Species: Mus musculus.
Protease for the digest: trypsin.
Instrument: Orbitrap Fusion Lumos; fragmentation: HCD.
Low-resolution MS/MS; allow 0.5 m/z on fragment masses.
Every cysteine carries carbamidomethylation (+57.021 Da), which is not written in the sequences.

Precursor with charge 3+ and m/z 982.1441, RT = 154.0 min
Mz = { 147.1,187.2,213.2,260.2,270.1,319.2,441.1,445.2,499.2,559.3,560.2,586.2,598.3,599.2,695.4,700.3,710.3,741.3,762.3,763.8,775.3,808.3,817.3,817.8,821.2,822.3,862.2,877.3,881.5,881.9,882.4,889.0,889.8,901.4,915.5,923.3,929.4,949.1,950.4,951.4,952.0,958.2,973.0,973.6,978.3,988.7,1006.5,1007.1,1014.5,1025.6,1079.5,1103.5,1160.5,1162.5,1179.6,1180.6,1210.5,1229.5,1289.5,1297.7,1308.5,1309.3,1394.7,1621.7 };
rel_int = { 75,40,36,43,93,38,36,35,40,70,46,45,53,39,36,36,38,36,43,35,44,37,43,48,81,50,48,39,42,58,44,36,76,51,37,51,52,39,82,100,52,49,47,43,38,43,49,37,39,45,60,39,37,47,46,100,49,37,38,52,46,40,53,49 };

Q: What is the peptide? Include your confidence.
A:
- GVLACLDGYM[Oxidation]NIALEQTEEYVNGQLK [99%]

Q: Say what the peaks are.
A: 147.1 -> y1+, 260.2 -> y2+, 270.1 -> b3+, 445.2 -> y4+, 559.3 -> y5+, 950.4 -> y8+, 1079.5 -> y9+, 1180.6 -> y10+, 1210.5 -> b11+, 1308.5 -> y11+, 1394.7 -> y24++ or b13+, 1621.7 -> y14+